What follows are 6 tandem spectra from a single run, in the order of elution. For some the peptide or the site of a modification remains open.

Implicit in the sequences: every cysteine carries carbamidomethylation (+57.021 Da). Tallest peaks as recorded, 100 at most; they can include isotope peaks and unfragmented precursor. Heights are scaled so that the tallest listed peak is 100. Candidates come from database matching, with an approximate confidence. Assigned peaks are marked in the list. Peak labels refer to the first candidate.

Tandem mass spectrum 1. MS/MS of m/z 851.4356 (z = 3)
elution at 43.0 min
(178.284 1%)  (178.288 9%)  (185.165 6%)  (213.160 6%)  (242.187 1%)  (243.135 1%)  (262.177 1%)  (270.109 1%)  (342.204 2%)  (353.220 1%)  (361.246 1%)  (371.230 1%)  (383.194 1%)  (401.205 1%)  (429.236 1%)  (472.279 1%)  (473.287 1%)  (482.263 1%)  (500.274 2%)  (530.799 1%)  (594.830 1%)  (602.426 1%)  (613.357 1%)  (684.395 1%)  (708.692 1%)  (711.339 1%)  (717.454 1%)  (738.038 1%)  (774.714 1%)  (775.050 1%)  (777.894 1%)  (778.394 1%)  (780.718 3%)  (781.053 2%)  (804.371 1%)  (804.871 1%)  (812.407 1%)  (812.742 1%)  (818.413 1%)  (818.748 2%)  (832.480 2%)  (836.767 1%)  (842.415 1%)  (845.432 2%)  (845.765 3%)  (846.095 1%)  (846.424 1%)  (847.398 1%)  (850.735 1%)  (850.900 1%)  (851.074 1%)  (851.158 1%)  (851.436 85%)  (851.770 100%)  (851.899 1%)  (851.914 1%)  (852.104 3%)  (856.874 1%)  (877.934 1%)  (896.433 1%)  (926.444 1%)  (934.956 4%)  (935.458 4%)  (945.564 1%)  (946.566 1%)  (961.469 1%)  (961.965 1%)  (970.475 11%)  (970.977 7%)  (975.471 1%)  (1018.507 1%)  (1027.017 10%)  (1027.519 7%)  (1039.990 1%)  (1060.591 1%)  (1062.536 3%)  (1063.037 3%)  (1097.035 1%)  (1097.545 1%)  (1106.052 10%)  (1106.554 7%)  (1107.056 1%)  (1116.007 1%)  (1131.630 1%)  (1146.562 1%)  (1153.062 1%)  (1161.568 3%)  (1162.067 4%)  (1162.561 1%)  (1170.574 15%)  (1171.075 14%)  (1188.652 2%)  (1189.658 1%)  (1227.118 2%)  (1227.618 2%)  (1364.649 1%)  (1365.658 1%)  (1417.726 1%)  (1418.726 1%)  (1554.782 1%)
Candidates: unidentified

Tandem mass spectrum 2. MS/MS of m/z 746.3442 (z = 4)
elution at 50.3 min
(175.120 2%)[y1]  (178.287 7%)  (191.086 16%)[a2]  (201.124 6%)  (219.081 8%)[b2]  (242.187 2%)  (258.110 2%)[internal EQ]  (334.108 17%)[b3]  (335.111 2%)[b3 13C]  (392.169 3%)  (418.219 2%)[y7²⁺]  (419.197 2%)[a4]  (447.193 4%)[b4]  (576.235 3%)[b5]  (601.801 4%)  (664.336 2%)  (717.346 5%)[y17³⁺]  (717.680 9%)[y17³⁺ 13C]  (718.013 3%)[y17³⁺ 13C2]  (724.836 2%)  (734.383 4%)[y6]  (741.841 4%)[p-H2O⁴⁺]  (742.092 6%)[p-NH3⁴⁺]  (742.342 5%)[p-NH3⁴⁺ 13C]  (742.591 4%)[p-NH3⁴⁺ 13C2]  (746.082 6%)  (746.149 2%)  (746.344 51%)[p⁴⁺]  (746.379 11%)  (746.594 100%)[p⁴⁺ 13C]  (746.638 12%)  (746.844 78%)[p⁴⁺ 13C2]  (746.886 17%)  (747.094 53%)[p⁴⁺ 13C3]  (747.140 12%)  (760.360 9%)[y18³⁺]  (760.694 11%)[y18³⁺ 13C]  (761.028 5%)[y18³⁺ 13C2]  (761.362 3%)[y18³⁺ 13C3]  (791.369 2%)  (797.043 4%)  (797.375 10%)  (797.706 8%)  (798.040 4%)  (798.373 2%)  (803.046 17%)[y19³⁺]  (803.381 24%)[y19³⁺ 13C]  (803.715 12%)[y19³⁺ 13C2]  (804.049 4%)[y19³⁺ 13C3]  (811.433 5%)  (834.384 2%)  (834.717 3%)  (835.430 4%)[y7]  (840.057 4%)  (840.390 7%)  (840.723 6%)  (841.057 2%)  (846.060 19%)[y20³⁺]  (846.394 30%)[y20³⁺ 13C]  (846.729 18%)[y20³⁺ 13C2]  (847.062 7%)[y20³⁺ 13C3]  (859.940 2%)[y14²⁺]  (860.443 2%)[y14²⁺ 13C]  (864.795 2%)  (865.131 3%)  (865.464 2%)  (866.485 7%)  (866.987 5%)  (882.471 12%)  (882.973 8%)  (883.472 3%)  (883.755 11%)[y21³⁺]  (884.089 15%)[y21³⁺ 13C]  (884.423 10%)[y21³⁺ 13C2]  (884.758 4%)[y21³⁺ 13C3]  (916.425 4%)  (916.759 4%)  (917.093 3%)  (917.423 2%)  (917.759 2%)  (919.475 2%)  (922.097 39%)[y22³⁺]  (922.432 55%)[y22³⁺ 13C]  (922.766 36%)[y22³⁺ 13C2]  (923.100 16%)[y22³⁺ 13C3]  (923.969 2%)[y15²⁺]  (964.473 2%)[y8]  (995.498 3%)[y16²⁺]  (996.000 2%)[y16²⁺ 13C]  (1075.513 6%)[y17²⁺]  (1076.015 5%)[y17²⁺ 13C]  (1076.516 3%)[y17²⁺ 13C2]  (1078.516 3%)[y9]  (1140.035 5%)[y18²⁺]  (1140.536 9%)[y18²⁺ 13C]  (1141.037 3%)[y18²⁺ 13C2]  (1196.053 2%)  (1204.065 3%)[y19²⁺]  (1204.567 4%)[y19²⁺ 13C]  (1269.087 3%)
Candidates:
* SMDLEQECE[+14.0157]QLREELNETNSETKR (prob. 0.90)

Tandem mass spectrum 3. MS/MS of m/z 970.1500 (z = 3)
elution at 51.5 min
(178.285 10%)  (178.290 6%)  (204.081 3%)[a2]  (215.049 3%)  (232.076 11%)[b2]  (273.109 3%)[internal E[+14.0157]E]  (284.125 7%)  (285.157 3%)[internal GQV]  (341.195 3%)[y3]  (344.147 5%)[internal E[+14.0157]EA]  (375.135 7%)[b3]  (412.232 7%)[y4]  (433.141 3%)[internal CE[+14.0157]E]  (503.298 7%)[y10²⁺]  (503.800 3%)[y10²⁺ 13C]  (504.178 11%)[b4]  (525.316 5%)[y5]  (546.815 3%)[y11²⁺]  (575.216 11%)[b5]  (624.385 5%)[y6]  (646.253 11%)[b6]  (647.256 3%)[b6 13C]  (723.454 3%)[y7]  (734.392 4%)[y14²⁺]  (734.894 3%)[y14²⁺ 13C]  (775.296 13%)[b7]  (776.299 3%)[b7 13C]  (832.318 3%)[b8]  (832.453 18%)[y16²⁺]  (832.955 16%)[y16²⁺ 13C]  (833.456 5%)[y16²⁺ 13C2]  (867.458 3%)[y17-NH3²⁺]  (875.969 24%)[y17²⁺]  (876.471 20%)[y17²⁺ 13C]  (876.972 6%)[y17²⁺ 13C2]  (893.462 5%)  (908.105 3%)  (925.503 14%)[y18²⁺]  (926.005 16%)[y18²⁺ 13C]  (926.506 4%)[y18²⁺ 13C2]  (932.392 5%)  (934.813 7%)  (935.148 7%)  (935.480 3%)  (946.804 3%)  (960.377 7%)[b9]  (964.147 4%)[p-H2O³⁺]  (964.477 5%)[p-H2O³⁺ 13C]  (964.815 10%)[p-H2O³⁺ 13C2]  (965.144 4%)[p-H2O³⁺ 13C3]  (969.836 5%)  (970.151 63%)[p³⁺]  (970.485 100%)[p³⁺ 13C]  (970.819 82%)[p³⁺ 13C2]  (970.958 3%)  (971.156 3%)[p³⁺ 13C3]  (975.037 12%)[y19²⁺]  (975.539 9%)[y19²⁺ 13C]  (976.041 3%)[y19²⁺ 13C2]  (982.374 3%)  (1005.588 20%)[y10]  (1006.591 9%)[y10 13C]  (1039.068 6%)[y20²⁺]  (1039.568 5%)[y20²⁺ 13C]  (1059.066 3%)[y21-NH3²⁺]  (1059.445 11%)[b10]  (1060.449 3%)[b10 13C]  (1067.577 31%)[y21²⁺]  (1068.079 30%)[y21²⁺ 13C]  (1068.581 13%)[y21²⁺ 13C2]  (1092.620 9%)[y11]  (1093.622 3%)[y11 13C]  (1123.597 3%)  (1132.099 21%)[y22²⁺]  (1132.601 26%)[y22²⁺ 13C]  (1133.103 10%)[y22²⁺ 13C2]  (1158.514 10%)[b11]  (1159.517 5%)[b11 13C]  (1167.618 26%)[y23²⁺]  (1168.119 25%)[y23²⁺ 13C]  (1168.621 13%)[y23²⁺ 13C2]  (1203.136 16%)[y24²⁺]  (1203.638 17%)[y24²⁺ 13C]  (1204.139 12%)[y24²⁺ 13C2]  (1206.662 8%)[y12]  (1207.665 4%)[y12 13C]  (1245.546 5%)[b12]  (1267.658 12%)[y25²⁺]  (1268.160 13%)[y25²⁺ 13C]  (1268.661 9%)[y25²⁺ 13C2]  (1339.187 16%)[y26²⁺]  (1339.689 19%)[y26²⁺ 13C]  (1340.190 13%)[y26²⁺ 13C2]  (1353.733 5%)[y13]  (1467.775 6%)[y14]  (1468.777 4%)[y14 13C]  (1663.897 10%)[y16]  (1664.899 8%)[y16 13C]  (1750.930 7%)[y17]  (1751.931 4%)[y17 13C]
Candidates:
* ACE[+14.0157]EAAEGQVVSPVNFNSPGQVVIAGHK (prob. 0.90)

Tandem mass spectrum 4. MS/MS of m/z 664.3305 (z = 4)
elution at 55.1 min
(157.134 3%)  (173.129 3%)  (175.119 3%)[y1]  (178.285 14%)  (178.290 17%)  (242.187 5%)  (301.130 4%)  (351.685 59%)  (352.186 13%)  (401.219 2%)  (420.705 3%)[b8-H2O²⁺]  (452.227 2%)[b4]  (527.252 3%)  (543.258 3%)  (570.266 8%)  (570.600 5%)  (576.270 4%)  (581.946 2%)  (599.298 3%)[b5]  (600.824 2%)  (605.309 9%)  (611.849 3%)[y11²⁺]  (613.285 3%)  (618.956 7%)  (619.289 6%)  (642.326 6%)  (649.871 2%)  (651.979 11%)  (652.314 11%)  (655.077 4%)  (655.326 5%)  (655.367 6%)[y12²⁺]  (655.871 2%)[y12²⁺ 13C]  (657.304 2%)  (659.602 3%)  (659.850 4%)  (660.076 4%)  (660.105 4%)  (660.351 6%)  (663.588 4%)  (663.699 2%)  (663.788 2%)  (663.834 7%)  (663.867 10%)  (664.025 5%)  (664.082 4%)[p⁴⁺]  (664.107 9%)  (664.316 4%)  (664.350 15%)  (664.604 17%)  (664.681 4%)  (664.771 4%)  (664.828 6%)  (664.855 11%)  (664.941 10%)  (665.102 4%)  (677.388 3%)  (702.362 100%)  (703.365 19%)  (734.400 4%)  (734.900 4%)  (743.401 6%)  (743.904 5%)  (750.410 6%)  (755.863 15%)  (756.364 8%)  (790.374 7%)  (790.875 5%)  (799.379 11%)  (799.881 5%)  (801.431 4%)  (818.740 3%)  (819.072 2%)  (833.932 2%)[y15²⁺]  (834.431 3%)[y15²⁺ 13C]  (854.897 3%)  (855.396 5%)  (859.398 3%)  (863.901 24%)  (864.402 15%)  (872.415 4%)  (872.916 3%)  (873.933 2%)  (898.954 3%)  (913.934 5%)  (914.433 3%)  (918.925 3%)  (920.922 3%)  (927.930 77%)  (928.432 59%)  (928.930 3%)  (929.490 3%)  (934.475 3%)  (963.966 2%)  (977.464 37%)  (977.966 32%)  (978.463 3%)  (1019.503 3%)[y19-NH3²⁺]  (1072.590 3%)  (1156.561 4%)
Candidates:
* HSQVFSTAEDNQSAVTIHVLQGER with an M+1 precursor (prob. 0.30)

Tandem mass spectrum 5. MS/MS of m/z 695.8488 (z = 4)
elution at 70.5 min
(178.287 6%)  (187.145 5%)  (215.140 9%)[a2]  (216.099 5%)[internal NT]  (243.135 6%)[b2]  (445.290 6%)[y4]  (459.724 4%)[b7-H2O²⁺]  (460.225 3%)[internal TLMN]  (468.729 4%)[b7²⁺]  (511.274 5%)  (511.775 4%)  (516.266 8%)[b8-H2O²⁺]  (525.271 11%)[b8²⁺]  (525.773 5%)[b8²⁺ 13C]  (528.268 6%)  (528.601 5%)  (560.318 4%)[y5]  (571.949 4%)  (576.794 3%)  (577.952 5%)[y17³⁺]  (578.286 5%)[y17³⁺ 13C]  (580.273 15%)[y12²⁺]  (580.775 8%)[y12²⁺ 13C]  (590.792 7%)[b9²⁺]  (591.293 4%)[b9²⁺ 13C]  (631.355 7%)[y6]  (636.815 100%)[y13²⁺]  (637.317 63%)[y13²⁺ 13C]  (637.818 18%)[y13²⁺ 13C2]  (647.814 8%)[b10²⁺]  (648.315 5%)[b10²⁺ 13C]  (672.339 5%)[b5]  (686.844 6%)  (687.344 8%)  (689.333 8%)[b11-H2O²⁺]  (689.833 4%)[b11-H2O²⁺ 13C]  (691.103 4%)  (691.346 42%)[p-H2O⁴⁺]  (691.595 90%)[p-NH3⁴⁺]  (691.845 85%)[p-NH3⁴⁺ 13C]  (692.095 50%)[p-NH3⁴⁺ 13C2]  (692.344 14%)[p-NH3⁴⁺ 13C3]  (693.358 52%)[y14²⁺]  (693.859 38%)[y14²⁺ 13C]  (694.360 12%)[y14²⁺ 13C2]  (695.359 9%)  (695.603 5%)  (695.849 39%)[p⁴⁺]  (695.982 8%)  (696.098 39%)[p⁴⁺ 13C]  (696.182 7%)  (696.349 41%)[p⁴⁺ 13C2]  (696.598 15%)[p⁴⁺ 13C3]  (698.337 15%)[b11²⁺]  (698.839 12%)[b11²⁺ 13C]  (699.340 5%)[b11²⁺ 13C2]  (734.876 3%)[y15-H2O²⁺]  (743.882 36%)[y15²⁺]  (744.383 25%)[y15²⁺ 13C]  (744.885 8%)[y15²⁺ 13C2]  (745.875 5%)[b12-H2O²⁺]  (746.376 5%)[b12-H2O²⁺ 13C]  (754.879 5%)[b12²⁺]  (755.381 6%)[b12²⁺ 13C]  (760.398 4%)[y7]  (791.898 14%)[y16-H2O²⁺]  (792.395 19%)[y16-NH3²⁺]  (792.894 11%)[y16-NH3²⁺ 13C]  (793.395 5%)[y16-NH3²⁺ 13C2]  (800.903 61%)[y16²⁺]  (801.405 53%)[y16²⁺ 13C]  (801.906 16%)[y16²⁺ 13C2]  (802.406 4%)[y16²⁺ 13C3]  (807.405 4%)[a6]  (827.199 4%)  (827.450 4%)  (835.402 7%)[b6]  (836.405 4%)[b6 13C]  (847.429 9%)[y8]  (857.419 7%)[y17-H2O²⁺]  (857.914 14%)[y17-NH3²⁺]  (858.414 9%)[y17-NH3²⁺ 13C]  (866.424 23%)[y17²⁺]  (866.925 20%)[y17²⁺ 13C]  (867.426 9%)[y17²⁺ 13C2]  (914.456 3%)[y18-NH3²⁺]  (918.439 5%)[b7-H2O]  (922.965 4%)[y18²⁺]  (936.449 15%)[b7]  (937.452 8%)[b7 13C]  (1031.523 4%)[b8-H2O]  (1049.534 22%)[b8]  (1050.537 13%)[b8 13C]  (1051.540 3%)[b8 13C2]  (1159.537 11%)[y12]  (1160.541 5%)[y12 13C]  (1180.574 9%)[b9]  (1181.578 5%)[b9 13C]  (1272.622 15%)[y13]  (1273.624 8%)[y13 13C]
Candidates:
* IEKDWYTLMNTIIN[-17.0265]GSASEADAARK (prob. 0.70)

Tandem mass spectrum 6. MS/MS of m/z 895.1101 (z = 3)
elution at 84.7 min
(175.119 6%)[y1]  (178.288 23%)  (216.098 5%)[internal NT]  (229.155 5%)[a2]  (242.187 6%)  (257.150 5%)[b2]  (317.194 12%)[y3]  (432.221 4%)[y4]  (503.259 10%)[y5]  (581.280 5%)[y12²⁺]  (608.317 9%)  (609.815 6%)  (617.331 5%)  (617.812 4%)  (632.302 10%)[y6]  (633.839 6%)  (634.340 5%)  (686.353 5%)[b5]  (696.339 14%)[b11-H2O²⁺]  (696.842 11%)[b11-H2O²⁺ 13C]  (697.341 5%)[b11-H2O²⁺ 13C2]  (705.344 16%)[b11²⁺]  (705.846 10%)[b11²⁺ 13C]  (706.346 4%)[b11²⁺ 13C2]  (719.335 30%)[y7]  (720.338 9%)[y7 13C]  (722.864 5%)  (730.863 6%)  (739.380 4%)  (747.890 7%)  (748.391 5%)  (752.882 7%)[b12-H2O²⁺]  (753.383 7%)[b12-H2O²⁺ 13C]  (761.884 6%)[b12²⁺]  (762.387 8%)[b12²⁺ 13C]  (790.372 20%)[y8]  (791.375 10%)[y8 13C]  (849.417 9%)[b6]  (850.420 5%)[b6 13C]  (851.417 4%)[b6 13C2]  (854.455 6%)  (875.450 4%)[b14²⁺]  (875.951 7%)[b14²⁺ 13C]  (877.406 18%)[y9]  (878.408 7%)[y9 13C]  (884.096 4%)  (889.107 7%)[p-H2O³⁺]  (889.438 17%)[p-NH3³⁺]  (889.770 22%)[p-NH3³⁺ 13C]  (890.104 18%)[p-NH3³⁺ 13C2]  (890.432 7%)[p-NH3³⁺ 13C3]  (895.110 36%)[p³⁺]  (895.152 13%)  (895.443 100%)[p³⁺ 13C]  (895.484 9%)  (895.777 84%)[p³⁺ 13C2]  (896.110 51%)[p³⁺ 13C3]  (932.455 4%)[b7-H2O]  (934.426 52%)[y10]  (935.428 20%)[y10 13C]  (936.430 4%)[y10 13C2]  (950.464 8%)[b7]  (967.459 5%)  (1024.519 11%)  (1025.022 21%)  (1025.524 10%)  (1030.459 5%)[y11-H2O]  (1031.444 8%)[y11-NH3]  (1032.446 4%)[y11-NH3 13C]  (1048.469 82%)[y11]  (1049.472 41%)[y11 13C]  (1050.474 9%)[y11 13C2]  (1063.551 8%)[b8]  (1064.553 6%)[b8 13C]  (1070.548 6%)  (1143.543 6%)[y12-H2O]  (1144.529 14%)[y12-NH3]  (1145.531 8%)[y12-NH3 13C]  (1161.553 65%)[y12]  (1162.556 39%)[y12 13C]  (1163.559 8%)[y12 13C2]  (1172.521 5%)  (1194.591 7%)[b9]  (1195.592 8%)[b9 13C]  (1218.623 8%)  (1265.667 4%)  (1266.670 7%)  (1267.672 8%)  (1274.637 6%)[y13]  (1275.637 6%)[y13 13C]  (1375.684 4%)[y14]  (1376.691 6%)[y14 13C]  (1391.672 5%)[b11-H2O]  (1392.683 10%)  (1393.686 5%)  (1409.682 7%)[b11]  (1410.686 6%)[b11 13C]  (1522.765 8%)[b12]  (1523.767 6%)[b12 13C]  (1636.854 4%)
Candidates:
* IE[+14.0157]KDWYTLMNTIINGSASEADAAR (prob. 0.85)

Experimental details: This sample is of Escherichia coli origin. Experimental condition: fraction: peptide SEC fraction 7. Cleavage enzyme: trypsin. Fragmentation was carried out by HCD, with Orbitrap Fusion Lumos as the instrument.